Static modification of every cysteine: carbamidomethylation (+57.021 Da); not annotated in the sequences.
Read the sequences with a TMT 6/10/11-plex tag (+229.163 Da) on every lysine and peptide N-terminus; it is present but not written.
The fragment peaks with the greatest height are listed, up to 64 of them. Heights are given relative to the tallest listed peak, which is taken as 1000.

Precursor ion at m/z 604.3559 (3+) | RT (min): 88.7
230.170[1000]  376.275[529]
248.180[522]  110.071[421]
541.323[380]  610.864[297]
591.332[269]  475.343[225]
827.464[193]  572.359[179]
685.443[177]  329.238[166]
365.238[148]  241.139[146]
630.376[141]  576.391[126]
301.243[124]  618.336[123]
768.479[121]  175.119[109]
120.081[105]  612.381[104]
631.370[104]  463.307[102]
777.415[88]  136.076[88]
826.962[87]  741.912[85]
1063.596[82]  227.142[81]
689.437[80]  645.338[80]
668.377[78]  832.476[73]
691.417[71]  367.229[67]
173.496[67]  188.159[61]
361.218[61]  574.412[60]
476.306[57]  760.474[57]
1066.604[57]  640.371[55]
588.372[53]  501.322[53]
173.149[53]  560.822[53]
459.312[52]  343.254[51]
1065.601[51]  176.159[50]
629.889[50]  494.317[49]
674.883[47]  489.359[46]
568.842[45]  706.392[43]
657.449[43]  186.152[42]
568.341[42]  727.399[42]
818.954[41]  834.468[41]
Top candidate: VFN(deam)GKDDISK - 0.99
Mods: deamidation on N3 | Theoretical neutral mass: 1810.0445 Da | Taxon: Sus scrofa | Order not fixed by the main ion series: G4-D6
What each peak is:
y1	376.275
y2	463.307
y3	576.391
y4	691.417
y7^2	610.864
y8^2	668.377
y9^2	741.912
b1	329.238
b2	476.306
b3	591.332
b6^2	560.822
b7^2	618.336
b8^2	674.883
a1	301.243
internal N(deam)GKD	645.338
immonium F	120.081
whole tag	230.170

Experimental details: The sample was taken from Sus scrofa domesticus. The enzyme used for digestion was trypsin. Instrument = Orbitrap Fusion; fragmentation = HCD.